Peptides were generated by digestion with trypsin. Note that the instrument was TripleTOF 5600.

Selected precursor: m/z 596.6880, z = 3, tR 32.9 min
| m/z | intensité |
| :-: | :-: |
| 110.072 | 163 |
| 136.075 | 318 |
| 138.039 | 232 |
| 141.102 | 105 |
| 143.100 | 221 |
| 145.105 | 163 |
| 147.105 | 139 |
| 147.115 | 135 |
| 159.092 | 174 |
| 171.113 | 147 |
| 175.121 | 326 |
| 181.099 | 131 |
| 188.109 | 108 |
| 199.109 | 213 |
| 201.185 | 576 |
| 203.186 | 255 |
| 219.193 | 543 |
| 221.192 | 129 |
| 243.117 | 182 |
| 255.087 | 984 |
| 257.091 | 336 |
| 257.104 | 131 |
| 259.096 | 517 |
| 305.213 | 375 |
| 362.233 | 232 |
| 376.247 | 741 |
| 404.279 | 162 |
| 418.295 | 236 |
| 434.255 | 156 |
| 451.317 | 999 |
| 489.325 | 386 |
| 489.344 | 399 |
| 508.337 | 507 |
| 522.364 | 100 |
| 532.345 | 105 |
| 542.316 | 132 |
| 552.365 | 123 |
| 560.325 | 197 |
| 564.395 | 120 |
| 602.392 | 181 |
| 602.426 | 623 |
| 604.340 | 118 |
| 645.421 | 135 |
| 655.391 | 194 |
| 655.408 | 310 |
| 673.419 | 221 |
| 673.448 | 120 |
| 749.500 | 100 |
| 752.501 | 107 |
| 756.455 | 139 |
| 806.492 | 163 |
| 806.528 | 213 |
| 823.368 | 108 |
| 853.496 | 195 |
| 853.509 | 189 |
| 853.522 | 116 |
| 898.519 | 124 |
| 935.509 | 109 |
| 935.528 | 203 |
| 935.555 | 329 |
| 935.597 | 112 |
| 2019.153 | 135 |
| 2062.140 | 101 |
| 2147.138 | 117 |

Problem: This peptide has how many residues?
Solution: Its length is 11 residues.

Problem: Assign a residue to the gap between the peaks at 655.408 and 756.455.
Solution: The match is threonine (T): gap 101.047, residue mass 101.048.

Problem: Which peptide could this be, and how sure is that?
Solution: [iTRAQ8plex]-AILFGEPTFGK[iTRAQ8plex] (confidence 99%)

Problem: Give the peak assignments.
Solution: cleaved tag at 305.213 | b1 at 376.247 | y1 at 451.317 | b2 at 489.325 | y2 at 508.337 | b3 at 602.426 | y3 at 655.408 | b4 at 749.500 | y4 at 756.455 | b5 at 806.492 | y5 at 853.509 | b6 at 935.555

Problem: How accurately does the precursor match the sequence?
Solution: Referenced to the computed m/z of 596.6887, the error is -1.2 ppm.

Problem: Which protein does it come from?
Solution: C-terminal processing peptidase (Ahy_B09g098322, A0A444XR21), residues 447 to 457; number of other genes with the same peptide: 1.